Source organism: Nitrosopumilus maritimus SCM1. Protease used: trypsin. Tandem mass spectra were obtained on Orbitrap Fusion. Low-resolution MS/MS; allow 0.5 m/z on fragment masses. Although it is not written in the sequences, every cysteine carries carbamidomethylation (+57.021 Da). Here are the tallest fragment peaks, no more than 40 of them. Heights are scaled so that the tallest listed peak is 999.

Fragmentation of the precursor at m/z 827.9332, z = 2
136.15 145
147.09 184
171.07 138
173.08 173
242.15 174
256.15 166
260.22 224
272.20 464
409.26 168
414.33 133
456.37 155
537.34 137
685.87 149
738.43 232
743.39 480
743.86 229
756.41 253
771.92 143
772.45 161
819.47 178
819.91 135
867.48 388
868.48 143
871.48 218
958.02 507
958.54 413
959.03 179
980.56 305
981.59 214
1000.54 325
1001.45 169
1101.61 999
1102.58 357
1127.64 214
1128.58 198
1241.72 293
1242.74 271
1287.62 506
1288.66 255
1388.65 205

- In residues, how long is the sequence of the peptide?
  Number of residues: 14.

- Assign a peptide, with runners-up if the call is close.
  TALQNFIESELHPR [99%]

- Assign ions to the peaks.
  272.20 y2
409.26 y3
738.43 y6
867.48 y7
980.56 y8
1127.64 y9
1241.72 y10
173.08 b2
414.33 b4
819.91 p-NH3^2+
868.48 y7 13C
981.59 y8 13C
1242.74 y10 13C

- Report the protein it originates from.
  Endonuclease GajA/Old nuclease/RecF-like AAA domain-containing protein (Nmar_1398, A9A3N2), residues 215 to 228.

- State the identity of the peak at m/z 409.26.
  At m/z 409.26 the ion is y3, which denotes the last 3 residues (HPR), charge 1+.